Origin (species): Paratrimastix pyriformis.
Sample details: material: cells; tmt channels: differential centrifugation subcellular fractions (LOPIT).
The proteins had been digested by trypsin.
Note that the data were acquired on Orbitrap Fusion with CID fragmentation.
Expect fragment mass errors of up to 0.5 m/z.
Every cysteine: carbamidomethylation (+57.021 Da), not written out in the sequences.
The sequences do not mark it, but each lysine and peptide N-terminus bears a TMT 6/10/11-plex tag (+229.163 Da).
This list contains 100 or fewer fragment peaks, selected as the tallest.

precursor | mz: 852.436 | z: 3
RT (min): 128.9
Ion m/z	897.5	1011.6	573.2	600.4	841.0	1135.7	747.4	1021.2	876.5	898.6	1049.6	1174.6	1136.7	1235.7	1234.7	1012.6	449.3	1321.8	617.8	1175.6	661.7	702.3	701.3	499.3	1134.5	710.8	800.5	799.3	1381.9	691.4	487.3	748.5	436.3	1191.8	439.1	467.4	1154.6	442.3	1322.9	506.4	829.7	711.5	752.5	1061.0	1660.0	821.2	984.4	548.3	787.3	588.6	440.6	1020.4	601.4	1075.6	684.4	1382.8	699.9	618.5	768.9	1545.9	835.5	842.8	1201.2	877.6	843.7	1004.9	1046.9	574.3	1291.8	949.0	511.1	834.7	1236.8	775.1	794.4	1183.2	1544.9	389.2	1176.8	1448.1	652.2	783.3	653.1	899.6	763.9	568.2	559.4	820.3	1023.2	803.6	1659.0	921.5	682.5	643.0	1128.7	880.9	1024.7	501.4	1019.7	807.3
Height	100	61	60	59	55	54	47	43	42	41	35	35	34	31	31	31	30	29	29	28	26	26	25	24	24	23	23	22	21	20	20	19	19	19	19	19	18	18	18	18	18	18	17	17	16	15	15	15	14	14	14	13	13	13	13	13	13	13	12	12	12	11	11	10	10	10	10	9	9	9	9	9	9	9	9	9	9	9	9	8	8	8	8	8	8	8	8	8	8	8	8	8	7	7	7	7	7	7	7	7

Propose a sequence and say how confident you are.
ASVLFEGSDVFYNPVQHFNR, probability 0.99

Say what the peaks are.
897.5 (y7), 1011.6 (y8), 573.2 (y4), 600.4 (b4), 1135.7 (b9), 747.4 (b5), 876.5 (b6), 898.6 (y7+i), 1174.6 (y9), 1136.7 (b9+i), 1234.7 (b10), 1012.6 (y8+i), 449.3 (y7(2+)), 1321.8 (y10), 1175.6 (y9+i), 661.7 (y10(2+)), 701.3 (y5), 710.8 (y11(2+)), 800.5 (y6), 1381.9 (b11), 691.4 (b11(2+)), 487.3 (b3), 748.5 (b5+i), 436.3 (y3), 1322.9 (y10+i), 506.4 (y8(2+)), 601.4 (b4+i), 684.4 (y5-NH3), 1382.8 (b11+i), 877.6 (b6+i), 574.3 (y4+i), 1544.9 (b12), 1659.0 (b13), 682.5 (b11-H2O(2+))

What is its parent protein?
tRNA (guanine(26)-N(2))-dimethyltransferase (PAPYR_1774, A0ABQ8UWD1), residues 20 to 39.